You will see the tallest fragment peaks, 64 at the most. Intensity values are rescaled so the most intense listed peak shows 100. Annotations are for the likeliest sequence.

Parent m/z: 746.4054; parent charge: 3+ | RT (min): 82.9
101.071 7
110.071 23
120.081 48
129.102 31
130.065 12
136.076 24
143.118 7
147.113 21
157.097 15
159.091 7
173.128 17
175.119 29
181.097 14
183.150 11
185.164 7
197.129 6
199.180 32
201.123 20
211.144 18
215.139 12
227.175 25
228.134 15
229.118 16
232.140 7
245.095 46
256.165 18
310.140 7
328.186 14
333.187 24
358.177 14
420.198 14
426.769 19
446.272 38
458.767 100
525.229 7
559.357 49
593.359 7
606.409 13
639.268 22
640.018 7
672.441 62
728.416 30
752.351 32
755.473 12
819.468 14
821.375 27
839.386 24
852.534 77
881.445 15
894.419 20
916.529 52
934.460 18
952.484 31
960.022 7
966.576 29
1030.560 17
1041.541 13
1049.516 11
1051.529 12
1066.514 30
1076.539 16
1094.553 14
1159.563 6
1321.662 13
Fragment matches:
  175.119 y(1)
  232.140 y(2)
  333.187 y(3)
  446.272 y(4)
  559.357 y(5)
  672.441 y(6)
  819.468 y(7)
  916.529 y(8)
  458.767 y(8)^2
  157.097 b(2)
  256.165 b(3)
  1094.553 b(11)
  1321.662 b(13)
  755.473 y(7)-CH4SO
  852.534 y(8)-CH4SO
  426.769 y(8)-CH4SO^2
  966.576 y(9)-CH4SO
  1076.539 b(11)-H2O
  129.102 a(2)
  310.140 internal PPD
  358.177 internal PM[Oxidation]L
  525.229 internal PPDSQ
  101.071 imm Q
Likeliest peptide: VGVPPDSQNLSINPM[Oxidation]LLLTGR
Posterior probability: 99%
Modified residues: oxidation on M15
Molecular formula: C97H165N27O31S
Matched intensity: 47%
Cleavages seen: 11 of 20
Source protein: Alcohol dehydrogenase 1C (ADH1C, P00326)
Observed mass: 2236.194 Da
Order taken from the database: V1-G2, P4-S11, I12-N13

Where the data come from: Taxonomy: Homo sapiens. The method of fragmentation was HCD.